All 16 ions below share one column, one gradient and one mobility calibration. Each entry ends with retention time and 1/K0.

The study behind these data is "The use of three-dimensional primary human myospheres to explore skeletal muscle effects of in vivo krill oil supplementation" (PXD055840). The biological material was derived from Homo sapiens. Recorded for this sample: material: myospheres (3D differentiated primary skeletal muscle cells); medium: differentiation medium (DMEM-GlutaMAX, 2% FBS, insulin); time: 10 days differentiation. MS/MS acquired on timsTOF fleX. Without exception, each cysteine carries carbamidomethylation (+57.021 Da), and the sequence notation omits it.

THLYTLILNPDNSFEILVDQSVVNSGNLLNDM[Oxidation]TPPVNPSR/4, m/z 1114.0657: 42.0 min, 1/K0 1.142
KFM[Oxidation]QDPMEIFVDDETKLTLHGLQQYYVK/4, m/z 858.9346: 39.2 min, 1/K0 1.034
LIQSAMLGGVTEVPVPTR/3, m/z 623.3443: 37.0 min, 1/K0 0.871
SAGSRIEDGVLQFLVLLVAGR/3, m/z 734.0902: 42.1 min, 1/K0 0.968
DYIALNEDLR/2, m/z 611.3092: 27.7 min, 1/K0 0.885
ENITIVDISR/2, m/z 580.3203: 26.6 min, 1/K0 0.863
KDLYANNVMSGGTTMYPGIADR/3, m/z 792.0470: 26.9 min, 1/K0 0.914
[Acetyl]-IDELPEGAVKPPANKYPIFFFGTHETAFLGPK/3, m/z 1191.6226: 42.1 min, 1/K0 1.237
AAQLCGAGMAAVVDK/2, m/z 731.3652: 23.2 min, 1/K0 0.989
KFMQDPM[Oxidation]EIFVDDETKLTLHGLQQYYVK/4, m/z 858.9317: 39.2 min, 1/K0 1.034
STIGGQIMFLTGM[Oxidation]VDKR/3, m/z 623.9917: 35.6 min, 1/K0 0.867
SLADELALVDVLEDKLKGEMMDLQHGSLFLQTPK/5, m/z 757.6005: 42.1 min, 1/K0 0.992
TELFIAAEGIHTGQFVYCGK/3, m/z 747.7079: 32.9 min, 1/K0 0.981
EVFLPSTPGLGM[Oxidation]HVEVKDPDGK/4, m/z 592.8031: 25.8 min, 1/K0 0.872
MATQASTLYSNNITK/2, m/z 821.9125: 20.0 min, 1/K0 1.012
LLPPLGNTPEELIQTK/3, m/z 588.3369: 36.3 min, 1/K0 0.893